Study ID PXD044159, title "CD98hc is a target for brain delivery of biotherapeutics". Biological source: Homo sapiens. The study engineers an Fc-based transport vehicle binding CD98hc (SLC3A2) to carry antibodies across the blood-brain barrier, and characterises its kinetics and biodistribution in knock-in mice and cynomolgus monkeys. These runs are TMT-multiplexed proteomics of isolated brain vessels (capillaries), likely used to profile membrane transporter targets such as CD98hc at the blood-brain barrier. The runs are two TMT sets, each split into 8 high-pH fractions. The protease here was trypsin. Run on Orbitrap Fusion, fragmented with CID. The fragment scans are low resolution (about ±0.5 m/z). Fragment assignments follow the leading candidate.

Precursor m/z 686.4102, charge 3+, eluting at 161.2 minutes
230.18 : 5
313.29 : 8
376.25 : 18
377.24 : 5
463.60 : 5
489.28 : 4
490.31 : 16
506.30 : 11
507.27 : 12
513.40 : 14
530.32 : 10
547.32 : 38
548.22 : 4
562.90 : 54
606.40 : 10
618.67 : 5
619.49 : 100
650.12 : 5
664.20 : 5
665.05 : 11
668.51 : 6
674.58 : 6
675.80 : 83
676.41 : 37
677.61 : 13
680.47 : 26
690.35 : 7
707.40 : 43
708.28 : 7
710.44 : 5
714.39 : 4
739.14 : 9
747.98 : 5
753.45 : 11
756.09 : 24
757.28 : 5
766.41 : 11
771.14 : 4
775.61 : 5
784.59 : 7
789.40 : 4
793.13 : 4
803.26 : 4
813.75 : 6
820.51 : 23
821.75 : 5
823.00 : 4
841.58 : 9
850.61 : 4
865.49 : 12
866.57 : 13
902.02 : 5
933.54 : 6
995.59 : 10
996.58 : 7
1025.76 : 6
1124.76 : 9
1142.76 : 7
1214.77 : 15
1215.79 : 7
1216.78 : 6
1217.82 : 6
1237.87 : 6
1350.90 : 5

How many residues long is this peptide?
Residue count: 15.

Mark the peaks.
376.25: y1 | 490.31: y2 | 547.32: y3 | 707.40: y4 | 820.51: y5 | 933.54: y6 | 513.40: b8++ | 1124.76: b9 | 562.90: b9++ | 1237.87: b10 | 619.49: b10++ | 1350.90: b11 | 675.80: b11++ | 756.09: b12++ | 784.59: b13++ | 841.58: b14++ | 530.32: y3-NH3 | 690.35: y4-NH3 | 775.61: b13-H2O++ | 377.24: y1 isotope | 548.22: y3 isotope | 708.28: y4 isotope

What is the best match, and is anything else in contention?
[TMT6plex]-TLASPNIVVILC[Carbamidomethyl]GNK[TMT6plex]
Certainty: 99%
Runners-up: -

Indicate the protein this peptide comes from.
Ras-related protein Rab-4B (RAB4B, P61018), residues 108 to 122.

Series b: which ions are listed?
b8, b9, b10, b11, b12, b13 and b14.

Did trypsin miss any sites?
There are none.

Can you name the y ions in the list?
y1, y2, y3, y4, y5 and y6.